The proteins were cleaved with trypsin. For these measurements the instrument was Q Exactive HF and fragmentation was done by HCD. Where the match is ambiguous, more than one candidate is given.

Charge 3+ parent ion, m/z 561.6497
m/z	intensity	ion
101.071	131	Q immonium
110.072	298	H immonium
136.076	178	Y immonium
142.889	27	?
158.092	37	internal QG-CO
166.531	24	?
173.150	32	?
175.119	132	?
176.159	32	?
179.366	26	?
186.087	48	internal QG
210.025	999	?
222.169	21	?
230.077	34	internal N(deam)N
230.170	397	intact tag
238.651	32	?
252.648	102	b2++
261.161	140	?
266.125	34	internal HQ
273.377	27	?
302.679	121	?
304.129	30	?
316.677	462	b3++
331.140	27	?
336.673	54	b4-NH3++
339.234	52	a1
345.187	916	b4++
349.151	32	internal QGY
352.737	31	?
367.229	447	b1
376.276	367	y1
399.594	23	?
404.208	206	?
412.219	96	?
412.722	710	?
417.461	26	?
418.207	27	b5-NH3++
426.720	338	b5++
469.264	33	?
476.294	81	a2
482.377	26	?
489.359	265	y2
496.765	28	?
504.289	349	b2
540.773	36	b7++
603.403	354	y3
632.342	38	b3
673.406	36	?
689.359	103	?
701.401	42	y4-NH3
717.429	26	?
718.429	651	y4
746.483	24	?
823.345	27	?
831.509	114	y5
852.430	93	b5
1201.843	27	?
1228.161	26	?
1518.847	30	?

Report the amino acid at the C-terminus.
Residue: lysine (K).

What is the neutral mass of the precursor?
Result 1681.927 Da; calc: (m/z − 1.00728) × 3.

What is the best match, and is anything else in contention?
(tmt)-HHQGYIN(deam)NLK(tmt) (confidence 99%)

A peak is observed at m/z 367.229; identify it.
Identity of m/z 367.229: b1 - the first residue (H), charge 1+.

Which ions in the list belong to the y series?
y1, y2, y3, y4 and y5.